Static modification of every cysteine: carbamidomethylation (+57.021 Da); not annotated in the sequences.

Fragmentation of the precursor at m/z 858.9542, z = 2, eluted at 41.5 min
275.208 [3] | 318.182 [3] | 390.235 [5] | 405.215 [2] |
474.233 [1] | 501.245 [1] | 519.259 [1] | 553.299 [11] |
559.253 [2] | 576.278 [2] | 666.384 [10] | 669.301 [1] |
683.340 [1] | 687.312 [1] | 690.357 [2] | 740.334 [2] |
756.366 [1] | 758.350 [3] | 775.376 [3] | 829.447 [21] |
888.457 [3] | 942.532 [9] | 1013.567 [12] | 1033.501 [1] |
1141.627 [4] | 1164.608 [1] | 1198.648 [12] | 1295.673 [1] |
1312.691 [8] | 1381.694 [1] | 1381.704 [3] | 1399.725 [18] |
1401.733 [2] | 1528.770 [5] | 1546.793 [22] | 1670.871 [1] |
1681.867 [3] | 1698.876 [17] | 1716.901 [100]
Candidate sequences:
1) GLFSNGQAIYLYDKK, secure
Mods: none
Chemical formula: C80H121N19O23
Calculated mass: 1715.8883 Da
Error: +3.2 ppm
Cleavages seen: 12 of 14
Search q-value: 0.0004
Measured neutral mass: 1715.894 Da
Specificity: one end was not made by the enzyme
Residues the ladder does not order: G1-L2
Fragment annotation: 1716.901 is p; 1546.793 is y13; 829.447 is y6; 1399.725 is y12; 1198.648 is y10; 1013.567 is y8; 553.299 is y4; 666.384 is y5; 942.532 is y7; 1312.691 is y11; 1528.770 is y13-H2O; 390.235 is y3; 1141.627 is y9; 1381.704 is y12-H2O; 758.350 is b8-NH3; 888.457 is b9; 275.208 is y2; 318.182 is b3; 775.376 is b8; 405.215 is b4; 576.278 is b6; 559.253 is b6-NH3; 1295.673 is y11-NH3; 1164.608 is b11; 687.312 is b7-NH3; 519.259 is b5; 501.245 is b5-H2O

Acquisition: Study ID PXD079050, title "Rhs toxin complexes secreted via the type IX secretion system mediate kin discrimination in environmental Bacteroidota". The sample analysed here came from Chryseobacterium nematophagum. Sample conditions: material: culture supernatant (secreted proteins); genotype: wild type; time: overnight culture; extract: TCA precipitation. The proteins underwent trypsin digestion. Source instrument: timsTOF HT.